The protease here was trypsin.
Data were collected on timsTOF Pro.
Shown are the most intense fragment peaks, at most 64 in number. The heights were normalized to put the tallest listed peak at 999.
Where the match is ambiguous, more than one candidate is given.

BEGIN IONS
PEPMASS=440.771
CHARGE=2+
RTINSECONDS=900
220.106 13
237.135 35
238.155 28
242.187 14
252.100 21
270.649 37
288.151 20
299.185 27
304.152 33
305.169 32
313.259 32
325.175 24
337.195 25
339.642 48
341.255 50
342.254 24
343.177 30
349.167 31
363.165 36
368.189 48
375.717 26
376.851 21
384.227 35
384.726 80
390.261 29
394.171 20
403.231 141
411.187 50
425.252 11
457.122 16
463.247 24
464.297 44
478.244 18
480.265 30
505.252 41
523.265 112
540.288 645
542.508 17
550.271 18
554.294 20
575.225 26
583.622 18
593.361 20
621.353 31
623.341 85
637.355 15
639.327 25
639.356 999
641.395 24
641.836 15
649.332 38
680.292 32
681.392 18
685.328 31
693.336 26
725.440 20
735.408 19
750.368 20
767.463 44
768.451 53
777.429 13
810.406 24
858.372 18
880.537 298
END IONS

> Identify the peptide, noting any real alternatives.
LKVHVER, probability 95%

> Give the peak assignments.
237.135 int VH
242.187 b2
270.649 y4 2+
313.259 a3
341.255 b3
375.717 y6-NH3 2+
384.227 y6 2+
403.231 y3
464.297 int KVHV
523.265 y4-NH3
540.288 y4
621.353 y5-H2O
639.356 y5
767.463 y6
880.537 precursor

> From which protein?
Nodulin-21 / CCC1-related protein (CCNA_00754, A0A0H3C5H0), residues 4 to 10.

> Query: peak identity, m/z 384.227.
The signal at m/z 384.227 is annotated y6 2+: the last 6 residues (KVHVER), charge 2+.

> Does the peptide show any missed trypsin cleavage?
Missed cleavage count: 1; located after K2.